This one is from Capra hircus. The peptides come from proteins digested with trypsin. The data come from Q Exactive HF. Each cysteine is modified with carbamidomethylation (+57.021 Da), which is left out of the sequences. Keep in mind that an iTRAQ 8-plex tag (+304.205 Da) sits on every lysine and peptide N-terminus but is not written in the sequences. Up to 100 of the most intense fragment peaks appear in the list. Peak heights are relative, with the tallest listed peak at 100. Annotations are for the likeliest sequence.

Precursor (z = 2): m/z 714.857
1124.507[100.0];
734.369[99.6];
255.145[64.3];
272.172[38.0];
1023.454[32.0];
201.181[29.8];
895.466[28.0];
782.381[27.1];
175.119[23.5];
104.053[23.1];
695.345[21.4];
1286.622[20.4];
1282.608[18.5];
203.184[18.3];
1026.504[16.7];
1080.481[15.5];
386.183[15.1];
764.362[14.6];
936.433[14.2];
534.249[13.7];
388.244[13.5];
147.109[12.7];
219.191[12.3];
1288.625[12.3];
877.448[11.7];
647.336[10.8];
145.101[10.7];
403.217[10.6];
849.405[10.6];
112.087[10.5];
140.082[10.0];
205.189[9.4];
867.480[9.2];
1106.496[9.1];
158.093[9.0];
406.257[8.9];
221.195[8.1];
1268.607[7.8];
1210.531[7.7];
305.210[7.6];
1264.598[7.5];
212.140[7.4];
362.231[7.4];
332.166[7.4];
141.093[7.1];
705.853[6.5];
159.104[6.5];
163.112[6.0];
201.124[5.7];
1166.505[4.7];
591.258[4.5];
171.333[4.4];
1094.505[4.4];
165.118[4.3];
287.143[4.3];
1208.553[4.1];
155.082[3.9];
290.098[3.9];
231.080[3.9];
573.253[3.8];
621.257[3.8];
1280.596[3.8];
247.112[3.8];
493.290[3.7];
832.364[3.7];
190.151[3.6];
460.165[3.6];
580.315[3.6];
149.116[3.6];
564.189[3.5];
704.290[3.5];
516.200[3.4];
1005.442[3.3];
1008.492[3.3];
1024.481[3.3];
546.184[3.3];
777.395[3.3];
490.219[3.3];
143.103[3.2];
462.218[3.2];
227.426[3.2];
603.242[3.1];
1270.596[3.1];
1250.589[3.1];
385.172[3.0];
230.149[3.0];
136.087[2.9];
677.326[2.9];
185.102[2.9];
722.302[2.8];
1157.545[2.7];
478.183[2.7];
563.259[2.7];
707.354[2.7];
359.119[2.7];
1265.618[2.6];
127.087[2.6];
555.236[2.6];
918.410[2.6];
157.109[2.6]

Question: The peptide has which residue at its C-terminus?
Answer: R (arginine).

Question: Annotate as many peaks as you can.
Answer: 104.05 is M immonium; 112.09 is R-NH3 immonium; 157.11 is y_1-H2O; 158.09 is y_1-NH3; 175.12 is y_1; 201.12 is int(SL); 255.15 is y_2-NH3; 272.17 is y_2; 290.10 is int(SSD); 305.21 is tag ion; 332.17 is int(SLM); 386.18 is y_3-NH3; 403.22 is y_3; 406.26 is b_1; 493.29 is b_2; 534.25 is y_4; 580.32 is b_3; 647.34 is y_5; 695.35 is b_4; 705.85 is precursor-H2O++; 734.37 is y_6; 764.36 is b_5-H2O; 782.38 is b_5; 832.36 is y_7-NH3; 849.41 is y_7; 877.45 is b_6-H2O; 895.47 is b_6; 918.41 is y_8-H2O; 936.43 is y_8; 1005.44 is y_9-H2O; 1008.49 is b_7-H2O; 1023.45 is y_9; 1026.50 is b_7; 1157.55 is b_8

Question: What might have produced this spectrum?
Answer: TSSDSLMMPR (99%)